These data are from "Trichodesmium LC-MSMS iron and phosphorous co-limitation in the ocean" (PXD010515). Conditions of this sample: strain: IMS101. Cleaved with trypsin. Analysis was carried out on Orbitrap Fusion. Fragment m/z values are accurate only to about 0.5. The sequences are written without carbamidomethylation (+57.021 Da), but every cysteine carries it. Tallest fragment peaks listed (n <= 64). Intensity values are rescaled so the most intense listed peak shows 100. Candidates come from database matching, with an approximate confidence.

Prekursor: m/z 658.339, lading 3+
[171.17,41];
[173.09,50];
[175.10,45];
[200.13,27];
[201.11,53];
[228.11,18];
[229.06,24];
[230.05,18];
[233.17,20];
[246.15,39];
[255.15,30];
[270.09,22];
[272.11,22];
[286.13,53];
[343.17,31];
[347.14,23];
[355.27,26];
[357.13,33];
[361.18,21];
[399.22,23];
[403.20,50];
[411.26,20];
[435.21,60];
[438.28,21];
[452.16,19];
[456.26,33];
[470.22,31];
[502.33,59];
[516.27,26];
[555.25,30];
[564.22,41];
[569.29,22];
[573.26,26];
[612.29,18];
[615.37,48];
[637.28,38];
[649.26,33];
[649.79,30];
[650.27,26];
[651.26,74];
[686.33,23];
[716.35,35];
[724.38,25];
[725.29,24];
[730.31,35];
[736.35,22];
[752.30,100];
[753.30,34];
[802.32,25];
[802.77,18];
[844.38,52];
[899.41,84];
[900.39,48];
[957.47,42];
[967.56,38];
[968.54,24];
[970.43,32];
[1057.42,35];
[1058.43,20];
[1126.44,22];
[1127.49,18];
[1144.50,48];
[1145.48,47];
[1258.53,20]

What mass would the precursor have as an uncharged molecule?
A neutral mass of 1971.995 Da follows from (m/z − 1.00728) × 3.

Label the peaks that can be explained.
y1 +R = 175.10, y2 +P = 272.11, y3 +Y = 435.21, y4 +E = 564.22, y5 +S = 651.26, y6 +T = 752.30, y7 +F = 899.41, y8 +A = 970.43, y9 +S = 1057.42, y10 +S = 1144.50, y10++ = 573.26, b4 = 357.13, b5 +L = 470.22, b6 +V = 569.29, b7 +F = 716.35, b10++ +ISS = 502.33, y2-NH3 = 255.15, y10-H2O = 1126.44, b5-H2O = 452.16, y6 iso1 = 753.30, y7 iso1 = 900.39, y9 iso1 = 1058.43, y10-H2O iso1 = 1127.49

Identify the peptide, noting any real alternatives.
ADLGLVFISSAFTSEYPR (prob. 0.99)